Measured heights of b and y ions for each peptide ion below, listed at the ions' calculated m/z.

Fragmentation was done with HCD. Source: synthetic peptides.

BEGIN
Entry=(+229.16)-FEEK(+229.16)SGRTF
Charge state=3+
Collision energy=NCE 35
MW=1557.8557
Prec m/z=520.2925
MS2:
166.086 | 579 <y1+>
267.134 | 526 <y2+>
377.239 | 224 <b1+>
462.777 | 487 <y6++>
480.257 | 145 <y4+>
496.794 | 1000 <b4++>
506.281 | 671 <b2+>
527.298 | 447 <y7++>
540.310 | 434 <b5++>
567.289 | 171 <y5+>
568.821 | 697 <b6++>
591.819 | 724 <y8++>
635.324 | 263 <b3+>
END

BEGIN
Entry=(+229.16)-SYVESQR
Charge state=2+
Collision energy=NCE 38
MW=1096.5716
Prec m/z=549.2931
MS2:
175.119 | 1000 <y1+>
303.178 | 81 <y2+>
317.202 | 339 <b1+>
390.210 | 629 <y3+>
480.266 | 516 <b2+>
519.252 | 65 <y4+>
579.334 | 758 <b3+>
618.321 | 161 <y5+>
708.377 | 919 <b4+>
781.384 | 210 <y6+>
795.409 | 339 <b5+>
923.467 | 258 <b6+>
END

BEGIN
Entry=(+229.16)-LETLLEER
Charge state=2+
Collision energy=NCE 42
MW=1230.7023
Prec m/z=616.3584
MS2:
175.119 | 1000 <y1+>
304.162 | 910 <y2+>
330.190 | 10 <y5++>
343.254 | 290 <b1+>
433.204 | 60 <y3+>
472.297 | 380 <b2+>
546.288 | 60 <y4+>
573.345 | 620 <b3+>
659.372 | 50 <y5+>
686.429 | 670 <b4+>
760.420 | 190 <y6+>
799.513 | 260 <b5+>
889.463 | 140 <y7+>
928.555 | 150 <b6+>
END

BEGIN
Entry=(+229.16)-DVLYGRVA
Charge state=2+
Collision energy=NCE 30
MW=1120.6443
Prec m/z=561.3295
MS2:
189.123 | 120 <y2+>
345.197 | 350 <b1+>
402.246 | 70 <y4+>
444.266 | 180 <b2+>
467.271 | 1000 <b6++>
516.806 | 230 <b7++>
557.350 | 400 <b3+>
565.309 | 110 <y5+>
678.393 | 160 <y6+>
720.413 | 220 <b4+>
777.462 | 380 <y7+>
END

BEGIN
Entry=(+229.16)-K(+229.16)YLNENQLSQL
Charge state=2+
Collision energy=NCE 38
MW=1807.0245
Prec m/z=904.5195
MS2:
132.102 | 20 <y1+>
260.160 | 50 <y2+>
347.193 | 40 <y3+>
553.834 | 260 <b5++>
587.428 | 170 <b1+>
588.335 | 20 <y5+>
610.856 | 640 <b6++>
674.885 | 1000 <b7++>
731.427 | 200 <b8++>
750.491 | 70 <b2+>
774.943 | 120 <b9++>
838.972 | 20 <b10++>
863.576 | 60 <b3+>
977.618 | 60 <b4+>
1106.661 | 50 <b5+>
1220.704 | 100 <b6+>
1348.763 | 60 <b7+>
1461.847 | 10 <b8+>
END

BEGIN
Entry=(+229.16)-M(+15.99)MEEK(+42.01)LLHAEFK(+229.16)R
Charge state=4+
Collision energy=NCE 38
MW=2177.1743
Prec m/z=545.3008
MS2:
175.119 | 90 <y1+>
339.533 | 240 <y6+++>
340.226 | 80 <y3++>
377.206 | 110 <b1+>
404.748 | 30 <y4++>
414.922 | 20 <y8+++>
440.266 | 310 <y5++>
468.722 | 30 <b5++>
471.624 | 70 <y9+++>
508.796 | 1000 <y6++>
514.638 | 20 <y10+++>
565.338 | 880 <y7++>
621.880 | 610 <y8++>
637.289 | 70 <b3+>
706.932 | 170 <y9++>
766.331 | 70 <b4+>
771.454 | 80 <y10++>
808.488 | 20 <y4+>
835.975 | 20 <y11++>
879.525 | 30 <y5+>
901.495 | 30 <y12++>
936.437 | 60 <b5+>
1016.584 | 20 <y6+>
1049.521 | 30 <b6+>
1162.605 | 20 <b7+>
END

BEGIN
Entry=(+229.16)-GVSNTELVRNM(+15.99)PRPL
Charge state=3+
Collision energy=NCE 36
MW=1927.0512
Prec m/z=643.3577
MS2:
132.102 | 140 <y1+>
229.155 | 1000 <y2+>
287.192 | 163 <b1+>
385.256 | 23 <y3+>
386.260 | 233 <b2+>
473.292 | 209 <b3+>
482.309 | 512 <y4+>
556.324 | 163 <y9++>
587.335 | 488 <b4+>
593.343 | 349 <b9++>
629.344 | 163 <y5+>
650.365 | 256 <b10++>
671.369 | 93 <y11++>
688.383 | 419 <b5+>
723.882 | 116 <b11++>
743.387 | 93 <y6+>
771.906 | 70 <y13++>
772.409 | 70 <b12++>
817.425 | 907 <b6+>
850.459 | 47 <b13++>
930.509 | 256 <b7+>
1029.578 | 70 <b8+>
END

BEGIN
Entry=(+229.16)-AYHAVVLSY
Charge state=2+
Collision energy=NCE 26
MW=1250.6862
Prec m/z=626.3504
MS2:
182.081 | 20 <y1+>
269.113 | 80 <y2+>
336.687 | 320 <b4++>
382.197 | 30 <y3+>
386.221 | 720 <b5++>
435.755 | 1000 <b6++>
464.271 | 10 <b2+>
481.266 | 10 <y4+>
492.297 | 210 <b7++>
535.813 | 120 <b8++>
601.330 | 50 <b3+>
672.367 | 90 <b4+>
771.435 | 150 <b5+>
870.503 | 120 <b6+>
983.588 | 30 <b7+>
END

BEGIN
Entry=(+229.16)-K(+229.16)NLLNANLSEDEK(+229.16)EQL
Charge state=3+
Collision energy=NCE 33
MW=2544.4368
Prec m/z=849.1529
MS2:
132.102 | 10 <y1+>
260.160 | 20 <y2+>
294.218 | 10 <b1++>
351.239 | 90 <b2++>
407.781 | 340 <b3++>
464.323 | 360 <b4++>
521.345 | 610 <b5++>
556.863 | 440 <b6++>
587.428 | 30 <b1+>
613.885 | 1000 <b7++>
670.427 | 440 <b8++>
701.471 | 30 <b2+>
713.943 | 180 <b9++>
746.461 | 110 <y4+>
778.464 | 70 <b10++>
814.555 | 60 <b3+>
835.978 | 160 <b11++>
875.504 | 150 <y5+>
900.499 | 40 <b12++>
927.639 | 70 <b4+>
990.531 | 140 <y6+>
1041.682 | 80 <b5+>
1079.128 | 30 <b13++>
1112.719 | 40 <b6+>
1119.573 | 110 <y7+>
1143.649 | 30 <b14++>
1206.605 | 320 <y8+>
1226.762 | 40 <b7+>
1319.689 | 70 <y9+>
1339.846 | 20 <b8+>
1433.732 | 50 <y10+>
1504.769 | 20 <y11+>
1618.812 | 20 <y12+>
END